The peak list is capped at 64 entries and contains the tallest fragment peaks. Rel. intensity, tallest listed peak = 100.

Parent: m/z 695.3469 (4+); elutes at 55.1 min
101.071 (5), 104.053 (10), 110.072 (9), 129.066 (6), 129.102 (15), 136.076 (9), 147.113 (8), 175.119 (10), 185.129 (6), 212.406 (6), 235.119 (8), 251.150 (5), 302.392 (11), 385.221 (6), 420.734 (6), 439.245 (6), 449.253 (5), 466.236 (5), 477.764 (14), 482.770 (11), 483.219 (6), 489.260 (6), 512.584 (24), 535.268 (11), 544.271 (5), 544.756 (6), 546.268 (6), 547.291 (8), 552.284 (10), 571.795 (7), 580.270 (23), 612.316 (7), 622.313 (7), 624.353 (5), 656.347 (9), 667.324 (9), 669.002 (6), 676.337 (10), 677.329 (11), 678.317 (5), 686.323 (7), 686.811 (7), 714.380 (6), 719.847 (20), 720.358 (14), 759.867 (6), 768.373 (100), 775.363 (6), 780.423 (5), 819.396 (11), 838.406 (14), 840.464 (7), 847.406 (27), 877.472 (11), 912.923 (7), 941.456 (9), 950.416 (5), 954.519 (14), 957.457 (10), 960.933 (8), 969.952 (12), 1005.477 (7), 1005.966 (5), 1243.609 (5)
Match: KQHYVLAGGMGTPSEEEPSRPSPAPR (high, 99%)
Modified residues: none
Molecular formula: C119H188N36O39S
Calculated mass: 2777.3555 Da
Mass error: +1.1 ppm
Share of listed intensity explained: 68%
Bond coverage: 15 of 25
Precursor neutral mass: 2777.358 Da
Residues whose order the peaks leave open: K1-V5, P18-S19, P21-P25
Labelled peaks:
101.071	immonium Q
104.053	immonium M
110.072	immonium H
129.066	internal AG
136.076	immonium Y
175.119	y1
185.129	internal LA
385.221	b6²⁺
420.734	b7²⁺
449.253	b8²⁺
477.764	b9²⁺
482.770	y9²⁺
512.584	y14³⁺
546.268	y15³⁺
547.291	y10²⁺
571.795	b11²⁺
622.313	b12²⁺
624.353	y6
656.347	b5
667.324	y12-H2O²⁺
676.337	y12²⁺
714.380	b14²⁺
719.847	y13²⁺
720.358	y13²⁺ isotope
759.867	y14-NH3²⁺
768.373	y14²⁺
780.423	y7
838.406	y16-H2O²⁺
840.464	b7
847.406	y16²⁺
912.923	y17²⁺
941.456	y18²⁺
954.519	b9
960.933	y19-H2O²⁺
969.952	y19²⁺
1005.477	y20²⁺
1005.966	y20²⁺ isotope
1243.609	b12

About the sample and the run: The study's record names Mus musculus and Rattus norvegicus. Sample conditions: material: brain membrane fraction; treatment: none (input membranes); method: Q Exactive HF-X, HCD top25. Protease: trypsin. Fragmentation method: HCD.